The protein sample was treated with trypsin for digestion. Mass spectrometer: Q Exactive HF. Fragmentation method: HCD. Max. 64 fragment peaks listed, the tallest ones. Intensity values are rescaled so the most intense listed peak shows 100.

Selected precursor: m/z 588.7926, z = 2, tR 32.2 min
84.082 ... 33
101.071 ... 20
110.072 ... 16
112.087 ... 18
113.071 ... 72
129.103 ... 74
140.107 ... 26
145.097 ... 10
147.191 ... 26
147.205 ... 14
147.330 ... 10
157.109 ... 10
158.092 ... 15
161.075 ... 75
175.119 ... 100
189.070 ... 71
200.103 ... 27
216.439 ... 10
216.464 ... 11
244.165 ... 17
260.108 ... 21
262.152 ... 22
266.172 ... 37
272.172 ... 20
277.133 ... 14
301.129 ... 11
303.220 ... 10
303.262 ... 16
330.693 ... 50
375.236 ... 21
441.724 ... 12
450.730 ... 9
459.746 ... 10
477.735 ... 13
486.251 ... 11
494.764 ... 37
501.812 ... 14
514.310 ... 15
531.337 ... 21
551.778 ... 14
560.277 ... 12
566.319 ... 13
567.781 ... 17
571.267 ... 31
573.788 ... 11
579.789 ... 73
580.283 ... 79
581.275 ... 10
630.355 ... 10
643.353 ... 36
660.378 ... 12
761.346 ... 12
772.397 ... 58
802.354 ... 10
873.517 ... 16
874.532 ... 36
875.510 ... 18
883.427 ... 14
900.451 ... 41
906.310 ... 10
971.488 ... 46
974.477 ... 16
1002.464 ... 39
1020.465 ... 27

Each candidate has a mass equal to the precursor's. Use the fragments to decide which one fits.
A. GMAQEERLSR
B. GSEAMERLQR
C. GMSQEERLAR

Select A (GMAQEERLSR). In terms of matched b and y ions, the counts are 12 for A, 3 for B and 5 for C.

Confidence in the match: 0.99
Annotated peaks: 101.07: immonium Q | 112.09: immonium R-NH3 | 157.11: y1-H2O | 158.09: y1-NH3 | 161.08: a2 | 175.12: y1 | 189.07: b2 | 200.10: internal-AQ | 260.11: b3 | 262.15: y2 | 330.69: y5²⁺ | 375.24: y3 | 450.73: y7-NH3²⁺ | 486.25: y8-NH3²⁺ | 494.76: y8²⁺ | 514.31: y4-NH3 | 531.34: y4 | 560.28: y9²⁺ | 579.79: p-H2O²⁺ | 580.28: p-NH3²⁺ | 643.35: y5-NH3 | 660.38: y5 | 772.40: y6-NH3 | 802.35: b7 | 900.45: y7-NH3 | 971.49: y8-NH3 | 974.48: a9 | 1002.46: b9